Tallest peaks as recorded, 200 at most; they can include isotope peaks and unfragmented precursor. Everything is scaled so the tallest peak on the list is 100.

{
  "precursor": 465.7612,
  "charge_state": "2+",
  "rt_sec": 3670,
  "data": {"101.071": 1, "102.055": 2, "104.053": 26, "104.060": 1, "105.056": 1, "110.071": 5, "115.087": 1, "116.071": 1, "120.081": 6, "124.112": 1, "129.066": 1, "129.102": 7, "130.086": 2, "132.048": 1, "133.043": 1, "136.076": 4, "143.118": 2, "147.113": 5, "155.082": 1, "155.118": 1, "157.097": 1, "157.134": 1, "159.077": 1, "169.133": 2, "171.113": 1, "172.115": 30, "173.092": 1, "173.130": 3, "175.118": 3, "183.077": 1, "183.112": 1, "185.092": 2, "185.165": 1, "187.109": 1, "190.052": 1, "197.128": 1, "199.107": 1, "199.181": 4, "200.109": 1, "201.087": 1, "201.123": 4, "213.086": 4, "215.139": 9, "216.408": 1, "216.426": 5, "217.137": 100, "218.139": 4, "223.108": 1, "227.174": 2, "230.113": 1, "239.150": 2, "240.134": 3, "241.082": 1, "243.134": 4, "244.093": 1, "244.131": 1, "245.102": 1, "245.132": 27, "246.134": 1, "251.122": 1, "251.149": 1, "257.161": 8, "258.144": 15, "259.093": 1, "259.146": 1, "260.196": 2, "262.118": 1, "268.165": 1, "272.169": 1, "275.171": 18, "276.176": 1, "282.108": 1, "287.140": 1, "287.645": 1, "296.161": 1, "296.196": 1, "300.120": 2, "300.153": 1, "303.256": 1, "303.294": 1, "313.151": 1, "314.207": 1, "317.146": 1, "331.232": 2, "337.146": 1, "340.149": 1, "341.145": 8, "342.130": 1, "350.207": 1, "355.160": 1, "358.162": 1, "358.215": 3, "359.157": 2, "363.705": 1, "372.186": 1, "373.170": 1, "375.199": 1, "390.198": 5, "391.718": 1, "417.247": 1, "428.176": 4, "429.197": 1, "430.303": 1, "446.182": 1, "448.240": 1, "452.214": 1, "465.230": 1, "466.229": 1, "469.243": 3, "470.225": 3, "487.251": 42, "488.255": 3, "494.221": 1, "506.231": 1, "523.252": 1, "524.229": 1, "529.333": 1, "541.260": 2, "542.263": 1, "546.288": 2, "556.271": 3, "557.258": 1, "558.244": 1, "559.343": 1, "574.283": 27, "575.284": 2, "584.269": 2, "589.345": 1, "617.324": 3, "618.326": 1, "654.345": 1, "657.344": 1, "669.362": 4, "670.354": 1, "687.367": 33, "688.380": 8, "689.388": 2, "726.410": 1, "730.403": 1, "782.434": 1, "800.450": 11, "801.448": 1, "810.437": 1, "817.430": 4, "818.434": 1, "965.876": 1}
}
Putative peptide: LEEEVALK
Confidence in the match: 85%
Not ruled out: something unlisted (15%)
Mods: none; Chemical formula: C41H71N9O15; Calculated mass: 929.5070 Da; Error: +0.9 ppm; Matched intensity: 9%; Cleavages seen: 7 of 7; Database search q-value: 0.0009; Source protein: Serine/threonine-protein phosphatase 2B catalytic subunit gamma isoform (PPP3CC, P48454); Protein's organism: Homo sapiens; Observed mass: 929.508 Da
Peak identities: 102.055 -> imm. E, 129.102 -> y1-H2O, 130.086 -> y1-NH3, 147.113 -> y1, 215.139 -> a2, 243.134 -> b2, 260.196 -> y2, 314.207 -> y3-NH3, 331.232 -> y3, 430.303 -> y4, 559.343 -> y5, 688.380 -> y6, 689.388 -> y6 13C, 817.430 -> y7, 818.434 -> y7 13C
Probable co-eluting peptide: MLLSPDQK (2+), giving 245.132 -> b2, 275.171 -> y2, 358.215 -> b3, 390.198 -> y3, 487.251 -> y4, 574.283 -> y5, 687.367 -> y6, 800.450 -> y7

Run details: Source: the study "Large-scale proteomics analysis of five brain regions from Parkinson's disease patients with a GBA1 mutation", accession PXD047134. Sample organism: Homo sapiens. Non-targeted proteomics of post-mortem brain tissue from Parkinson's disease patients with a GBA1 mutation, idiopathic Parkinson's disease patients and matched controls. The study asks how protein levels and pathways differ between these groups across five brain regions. Sample details: material: brain tissue; clinical group: idiopathic Parkinson's disease. The peptides come from proteins digested with trypsin. Spectra from Q Exactive HF, fragmentation method HCD.